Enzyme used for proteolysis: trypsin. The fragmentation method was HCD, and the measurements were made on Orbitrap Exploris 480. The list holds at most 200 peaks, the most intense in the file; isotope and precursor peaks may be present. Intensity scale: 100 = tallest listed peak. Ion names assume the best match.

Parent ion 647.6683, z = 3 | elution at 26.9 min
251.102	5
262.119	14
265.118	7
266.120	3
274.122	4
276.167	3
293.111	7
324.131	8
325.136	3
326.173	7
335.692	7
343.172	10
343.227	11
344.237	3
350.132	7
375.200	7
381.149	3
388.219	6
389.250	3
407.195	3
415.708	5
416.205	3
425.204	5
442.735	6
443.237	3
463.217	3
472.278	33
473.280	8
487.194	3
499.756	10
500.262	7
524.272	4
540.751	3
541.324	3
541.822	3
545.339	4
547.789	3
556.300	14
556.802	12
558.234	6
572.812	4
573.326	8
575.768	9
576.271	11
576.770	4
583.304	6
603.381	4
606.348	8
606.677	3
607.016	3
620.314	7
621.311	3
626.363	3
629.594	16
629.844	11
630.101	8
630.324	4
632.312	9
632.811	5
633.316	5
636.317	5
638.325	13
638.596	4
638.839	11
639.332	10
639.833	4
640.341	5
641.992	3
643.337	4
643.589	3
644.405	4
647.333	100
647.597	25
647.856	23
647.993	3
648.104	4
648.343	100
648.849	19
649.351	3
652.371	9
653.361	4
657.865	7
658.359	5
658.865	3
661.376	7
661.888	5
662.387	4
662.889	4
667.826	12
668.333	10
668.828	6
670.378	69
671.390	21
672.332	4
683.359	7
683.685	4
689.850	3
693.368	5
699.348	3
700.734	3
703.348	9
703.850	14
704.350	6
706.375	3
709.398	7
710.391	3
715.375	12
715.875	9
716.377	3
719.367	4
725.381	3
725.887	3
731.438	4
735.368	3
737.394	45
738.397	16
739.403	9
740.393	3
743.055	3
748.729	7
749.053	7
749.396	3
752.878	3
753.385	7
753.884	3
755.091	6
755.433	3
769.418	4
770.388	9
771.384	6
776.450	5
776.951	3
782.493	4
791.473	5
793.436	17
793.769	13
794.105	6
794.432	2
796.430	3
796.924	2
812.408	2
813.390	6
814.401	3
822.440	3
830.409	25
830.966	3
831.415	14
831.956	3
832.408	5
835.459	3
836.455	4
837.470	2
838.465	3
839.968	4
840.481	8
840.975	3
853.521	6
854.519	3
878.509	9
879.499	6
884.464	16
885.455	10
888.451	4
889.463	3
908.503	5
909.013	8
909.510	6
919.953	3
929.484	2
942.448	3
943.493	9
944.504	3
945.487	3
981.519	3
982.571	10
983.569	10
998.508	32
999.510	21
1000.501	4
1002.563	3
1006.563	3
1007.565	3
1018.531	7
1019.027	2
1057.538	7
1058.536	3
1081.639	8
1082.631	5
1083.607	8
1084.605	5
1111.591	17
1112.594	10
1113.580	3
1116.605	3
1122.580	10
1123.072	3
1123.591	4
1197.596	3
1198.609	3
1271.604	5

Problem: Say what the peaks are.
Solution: 262.119 -> FN internal, 274.122 -> LC[Carbamidomethyl] internal, 326.173 -> PEV internal, 335.692 -> y(6)++, 343.172 -> b(3), 375.200 -> FNL internal, 407.195 -> y(7)-NH3++, 415.708 -> y(7)++, 425.204 -> PTPE internal, 442.735 -> b(8)++, 443.237 -> b(8)++ isotope, 472.278 -> y(4), 473.280 -> y(4) isotope, 499.756 -> b(9)++, 500.262 -> b(9)++ isotope, 524.272 -> PTPEV internal, 547.789 -> b(10)-NH3++, 556.300 -> b(10)++, 556.802 -> b(10)++ isotope, 573.326 -> y(5), 620.314 -> b(6)-H2O, 636.317 -> b(11)++, 638.325 -> b(6), 639.332 -> b(6) isotope, 640.341 -> b(6) 2nd isotope, 641.992 -> p-NH3+++, 643.337 -> y(11)-H2O++, 652.371 -> y(6)-H2O, 670.378 -> y(6), 709.398 -> a(7), 735.368 -> b(13)++, 737.394 -> b(7), 738.397 -> b(7) isotope, 739.403 -> b(7) 2nd isotope, 813.390 -> y(7)-NH3, 830.409 -> y(7), 831.415 -> y(7) isotope, 884.464 -> b(8), 943.493 -> y(8), 944.504 -> y(8) isotope, 998.508 -> b(9), 999.510 -> b(9) isotope, 1057.538 -> y(9), 1058.536 -> y(9) isotope, 1111.591 -> b(10), 1112.594 -> b(10) isotope

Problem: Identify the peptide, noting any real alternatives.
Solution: DARPPTVFNLC[Carbamidomethyl]PTPEVK, 0.99
Probably mixed in: AHDYALVHQDIAAVVEASRPVPVK, charge 4, m/z 647.10; its peaks: 324.131 -> b(3), 487.194 -> b(4), 558.234 -> b(5), 770.388 -> b(7), 782.493 -> y(7), 853.521 -> y(8), 982.571 -> y(9), 1081.639 -> y(10)